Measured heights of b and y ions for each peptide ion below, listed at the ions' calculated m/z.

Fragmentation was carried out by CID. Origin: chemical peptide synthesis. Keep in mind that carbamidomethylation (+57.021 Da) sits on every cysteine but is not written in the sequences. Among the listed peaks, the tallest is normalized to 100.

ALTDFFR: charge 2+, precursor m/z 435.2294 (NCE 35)
175.12 3 y1
185.13 28 b2
286.18 8 b3
292.64 1 y4 2+
322.19 5 y2
343.17 16 y5 2+
399.71 5 y6 2+
401.20 4 b4
469.26 6 y3
548.27 2 b5
584.28 13 y4
685.33 100 y5
695.34 2 b6
798.41 1 y6

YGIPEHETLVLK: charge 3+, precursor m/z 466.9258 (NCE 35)
147.11 2 y1
221.09 16 b2
236.68 1 y4 2+
260.20 1 y2
334.18 11 b3
349.17 3 b6 2+
351.72 1 y6 2+
359.27 1 y3
413.69 2 b7 2+
420.25 8 y7 2+
431.23 1 b4
472.35 1 y4
520.76 1 b9 2+
560.27 1 b5
570.29 1 b10 2+
573.40 3 y5
618.35 100 y11 2+
697.33 1 b6
702.44 4 y6
839.50 3 y7
927.42 1 b8
968.54 1 y8
1040.50 1 b9
1065.59 1 y9
1139.57 1 b10

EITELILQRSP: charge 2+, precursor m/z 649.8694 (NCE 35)
203.10 12 y2
243.13 2 b2
300.68 1 y5 2+
344.18 2 b3
359.20 15 y3
473.22 2 b4
478.28 1 y8 2+
487.26 23 y4
548.82 41 b9 2+
585.35 1 y10 2+
586.31 8 b5
592.34 100 b10 2+
600.35 24 y5
699.39 14 b6
713.43 9 y6
812.48 11 b7
826.51 4 y7
940.53 14 b8
955.56 2 y8
1056.60 2 y9
1096.64 33 b9
1183.67 39 b10

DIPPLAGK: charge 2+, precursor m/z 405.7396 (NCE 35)
147.11 1 y1
204.13 1 y2
229.12 39 b2
243.16 1 y5 2+
275.17 1 y3
291.68 59 y6 2+
326.17 1 b3
348.23 1 y7 2+
388.26 1 y4
485.31 1 y5
536.31 1 b5
582.36 100 y6
607.34 1 b6

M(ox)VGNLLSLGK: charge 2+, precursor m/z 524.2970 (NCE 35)
147.11 1 y1
204.13 9 y2
247.11 19 b2
304.13 3 b3
317.22 8 y3
401.25 1 y8 2+
404.25 25 y4
418.18 5 b4
450.78 1 y9 2+
517.33 16 y5
531.26 2 b5
630.42 8 y6
644.34 8 b6
731.38 2 b7
744.46 10 y7
801.48 100 y8
844.46 4 b8
900.55 4 y9
901.48 3 b9

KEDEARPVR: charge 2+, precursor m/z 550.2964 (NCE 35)
175.12 44 y1
258.14 17 b2
264.17 3 y4 2+
274.19 3 y2
287.13 7 b5 2+
299.69 6 y5 2+
364.21 12 y6 2+
365.18 21 b6 2+
371.24 11 y3
373.17 24 b3
463.24 35 b8 2+
486.25 32 y8 2+
527.34 100 y4
573.25 6 b5
598.38 5 y5
727.42 24 y6
729.35 92 b6
826.41 12 b7
842.45 47 y7
925.47 89 b8
971.49 21 y8

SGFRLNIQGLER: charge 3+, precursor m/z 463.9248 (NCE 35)
145.06 2 b2
175.12 11 y1
209.13 2 y3 2+
237.64 3 y4 2+
281.16 5 b5 2+
292.13 12 b3
301.67 9 y5 2+
304.16 8 y2
338.18 9 b6 2+
358.21 11 y6 2+
394.72 30 b7 2+
417.25 16 y3
448.23 19 b4
471.77 1 y8 2+
474.27 100 y4
487.26 10 b9 2+
543.81 3 b10 2+
549.82 13 y9 2+
561.31 5 b5
602.33 51 y5
623.36 34 y10 2+
651.87 14 y11 2+
675.36 22 b6
715.41 10 y6
788.44 11 b7
829.45 2 y7
916.50 1 b8
942.54 1 y8
973.52 1 b9

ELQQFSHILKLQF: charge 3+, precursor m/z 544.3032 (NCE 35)
166.09 7 y1
243.13 2 b2
268.17 1 y4 2+
294.14 1 y2
371.19 2 b3
381.25 1 y6 2+
407.23 1 y3
435.71 1 b7 2+
449.78 13 y7 2+
493.30 31 y8 2+
499.25 1 b4
535.32 7 y4
566.83 89 y9 2+
630.86 100 y10 2+
646.32 1 b5
648.41 4 y5
669.38 2 b11 2+
694.89 30 y11 2+
733.35 5 b6
733.41 5 b12 2+
761.49 1 y6
870.41 1 b7
898.55 1 y7
983.49 1 b8
985.58 1 y8
1096.58 1 b9